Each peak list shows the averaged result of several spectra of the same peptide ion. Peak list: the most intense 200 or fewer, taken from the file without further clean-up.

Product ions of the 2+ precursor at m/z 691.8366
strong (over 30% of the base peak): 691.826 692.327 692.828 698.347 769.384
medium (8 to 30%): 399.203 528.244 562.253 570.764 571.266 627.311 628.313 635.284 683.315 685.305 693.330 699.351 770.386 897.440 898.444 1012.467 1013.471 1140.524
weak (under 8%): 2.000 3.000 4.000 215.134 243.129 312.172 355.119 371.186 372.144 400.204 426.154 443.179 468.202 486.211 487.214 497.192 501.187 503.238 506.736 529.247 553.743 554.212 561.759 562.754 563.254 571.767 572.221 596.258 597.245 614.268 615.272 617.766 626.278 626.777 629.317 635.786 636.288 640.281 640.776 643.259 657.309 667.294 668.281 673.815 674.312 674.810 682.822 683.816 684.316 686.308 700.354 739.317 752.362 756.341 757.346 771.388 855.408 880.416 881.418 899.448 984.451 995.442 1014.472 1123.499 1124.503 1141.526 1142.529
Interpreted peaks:
a2 215.134
b2 243.129
y2 312.172
b3 371.186
int QDQ 372.144
y3 399.203
y3 iso1 400.204
int QDQA 443.179
b4-H2O 468.202
b4 486.211
b4 iso1 487.214
int EQDQ 501.187
y9++ 506.736
y4 528.244
y4 iso1 529.247
y10-H2O++ 561.759
y10-NH3++ 562.253
y10-NH3++ iso1 562.754
y10-NH3++ iso2 563.254
y10++ 570.764
y10++ iso1 571.266
y10++ iso2 571.767
b5-H2O 596.258
b5-NH3 597.245
b5 614.268
b5 iso1 615.272
y11-H2O++ 626.278
y11-H2O++ iso1 626.777
y5 627.311
y5 iso1 628.313
y5 iso2 629.317
y11++ 635.284
y11++ iso1 635.786
y11++ iso2 636.288
a6 657.309
b6-H2O 667.294
b6-NH3 668.281
precursor-H2O++ 682.822
precursor-NH3++ 683.315
precursor-NH3++ iso1 683.816
precursor-NH3++ iso2 684.316
b6 685.305
b6 iso1 686.308
precursor++ 691.826
precursor++ iso1 692.327
precursor++ iso2 692.828
precursor++ iso3 693.330
y6 698.347
y6 iso1 699.351
y6 iso2 700.354
b7-NH3 739.317
y7-NH3 752.362
b7 756.341
b7 iso1 757.346
y7 769.384
y7 iso1 770.386
y7 iso2 771.388
b8 855.408
y8-NH3 880.416
y8-NH3 iso1 881.418
y8 897.440
y8 iso1 898.444
y8 iso2 899.448
b9 984.451
y9-NH3 995.442
y9 1012.467
y9 iso1 1013.471
y9 iso2 1014.472
y10-NH3 1123.499
y10-NH3 iso1 1124.503
y10 1140.524
y10 iso1 1141.526
y10 iso2 1142.529
Suggested sequence: LEQDQAAVESHR (prob. 99%)
Share of listed intensity explained: 94% | Backbone bonds with an ion: 10 of 11 | Residues whose order the peaks leave open: H11-R12

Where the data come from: Derived from Zea mays. The data were collected using CID fragmentation.